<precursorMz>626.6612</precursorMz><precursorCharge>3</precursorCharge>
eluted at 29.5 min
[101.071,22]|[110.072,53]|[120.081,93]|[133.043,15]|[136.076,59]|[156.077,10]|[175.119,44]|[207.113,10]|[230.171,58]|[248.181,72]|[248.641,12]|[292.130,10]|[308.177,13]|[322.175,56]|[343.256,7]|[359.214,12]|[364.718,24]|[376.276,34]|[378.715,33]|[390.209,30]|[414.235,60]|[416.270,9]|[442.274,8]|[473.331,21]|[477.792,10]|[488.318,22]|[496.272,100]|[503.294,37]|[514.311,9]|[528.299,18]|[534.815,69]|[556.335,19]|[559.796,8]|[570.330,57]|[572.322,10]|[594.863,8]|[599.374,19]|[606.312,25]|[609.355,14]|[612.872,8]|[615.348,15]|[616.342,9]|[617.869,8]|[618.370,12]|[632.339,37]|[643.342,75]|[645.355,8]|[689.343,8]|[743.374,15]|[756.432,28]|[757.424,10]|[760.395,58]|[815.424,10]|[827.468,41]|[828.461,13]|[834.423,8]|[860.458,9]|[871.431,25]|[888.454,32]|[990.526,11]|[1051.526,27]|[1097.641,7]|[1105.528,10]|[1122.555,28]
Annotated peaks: {"y1 +R": 175.119, "y3 +SQ": 390.209, "y4 +I": 503.294, "y5 +E": 632.339, "y6 +Q": 760.395, "y7 +Q": 888.454, "y8 +Y": 1051.526, "y9 +A": 1122.555, "b1 +(tmt)-E": 359.214, "b2 +H": 496.272, "b2^2+": 248.641, "b3 +F": 643.342, "b3^2+": 322.175, "b4 +I": 756.432, "b4^2+": 378.715, "b5 +A": 827.468, "b5^2+": 414.235, "b6 +Y": 990.526, "b7^2+ +Q": 559.796, "y6-NH3": 743.374, "y7-NH3": 871.431, "y9-NH3": 1105.528, "a3": 615.348, "internal-YQ": 292.130, "imm(Q)": 101.071, "imm(H)": 110.072, "imm(F)": 120.081, "imm(Y)": 136.076, "cleaved tag": 230.171}
What it could be:
1. (tmt)-EHFIAYQQEISQR (99%)
PTMs: a TMT 6/10/11-plex tag on the N-terminus; Formula: C81[13C]4H129N22[15N]O25; Calculated monoisotopic mass: 1876.9635 Da; Error: -0.9 ppm; Bond coverage: 11 of 12; Protein: Vacuolar protein sorting-associated protein 54 (Vps54, Q9JMK8); Position in protein: 103-115; Protein's organism: Rattus norvegicus

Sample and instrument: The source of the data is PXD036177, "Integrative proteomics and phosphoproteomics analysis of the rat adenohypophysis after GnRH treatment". Species sampled: Rattus norvegicus. Sample conditions: material: adenohypophysis; multiplexed conditions: negative control and GnRH (gonadorelin) treated. Proteolysis was carried out with trypsin. Acquisition details: instrument Q Exactive HF, fragmentation HCD.